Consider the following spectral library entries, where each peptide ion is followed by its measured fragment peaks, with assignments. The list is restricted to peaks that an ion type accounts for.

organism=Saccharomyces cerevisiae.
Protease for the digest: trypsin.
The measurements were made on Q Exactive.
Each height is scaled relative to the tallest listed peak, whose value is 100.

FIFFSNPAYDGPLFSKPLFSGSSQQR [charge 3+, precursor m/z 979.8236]
216.133 7 int(SK)
233.164 73 a2+
261.159 60 b2+
267.147 16 int(FF-CO)
295.143 15 int(FF)
363.200 9 int(FSK)
364.162 6 int(FFS-H2O)
382.174 10 int(FFS)
408.226 29 b3+
447.183 18 int(PAYD)
662.316 10 y6+
749.350 18 y7+
868.455 28 y16++
896.412 16 y8+
925.969 9 y17++
926.477 12 y17++ 13C
1007.496 9 y18++
1007.996 12 y18++ 13C
1043.020 7 y19++
1091.544 58 y20++
1106.554 100 y10+
1148.570 8 y21++
1192.076 17 y22++
1234.647 10 y11+
1265.615 12 y23++
1321.676 28 y12+
1339.145 7 y24++
1468.734 11 y13+
1735.896 25 y16+
1850.914 8 y17+
P(correct): 0.99